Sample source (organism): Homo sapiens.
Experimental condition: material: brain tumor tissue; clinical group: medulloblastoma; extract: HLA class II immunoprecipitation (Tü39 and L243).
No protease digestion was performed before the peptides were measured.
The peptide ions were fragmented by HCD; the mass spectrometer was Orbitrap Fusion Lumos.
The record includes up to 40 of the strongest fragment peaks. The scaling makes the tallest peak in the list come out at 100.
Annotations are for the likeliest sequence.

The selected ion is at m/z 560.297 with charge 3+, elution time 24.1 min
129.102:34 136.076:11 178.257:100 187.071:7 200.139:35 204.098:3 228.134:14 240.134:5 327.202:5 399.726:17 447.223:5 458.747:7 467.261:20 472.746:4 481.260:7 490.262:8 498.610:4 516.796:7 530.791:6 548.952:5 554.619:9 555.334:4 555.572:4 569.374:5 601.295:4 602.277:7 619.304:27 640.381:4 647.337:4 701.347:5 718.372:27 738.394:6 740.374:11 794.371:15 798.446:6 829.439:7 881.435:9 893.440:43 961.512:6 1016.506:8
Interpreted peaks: 204.098 -> y2, 490.262 -> y5, 619.304 -> y6, 718.372 -> y7, 881.435 -> y8, 740.374 -> y13 2+, 200.139 -> b2, 569.374 -> b5, 798.446 -> b7, 399.726 -> b7 2+, 961.512 -> b8, 481.260 -> b8 2+, 530.791 -> b9 2+, 738.394 -> b13 2+, 187.071 -> y2-NH3, 601.295 -> y6-H2O, 602.277 -> y6-NH3, 701.347 -> y7-NH3, 472.746 -> b8-NH3 2+, 554.619 -> parent-NH3 3+, 228.134 -> internal IN, 136.076 -> immonium Y
First choice: AKKQINDYVEKGTQG (99%)
Chemical formula: C72H119N21O25 | Theoretical neutral mass: 1677.8686 Da | Bonds covered: 7 of 14 | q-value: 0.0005 | Source protein: Alpha-1-antitrypsin (SERPINA1, P01009) | Order not shown by the fragments: A1-K2, K3-I5, N6-D7, K11-T13, Q14-G15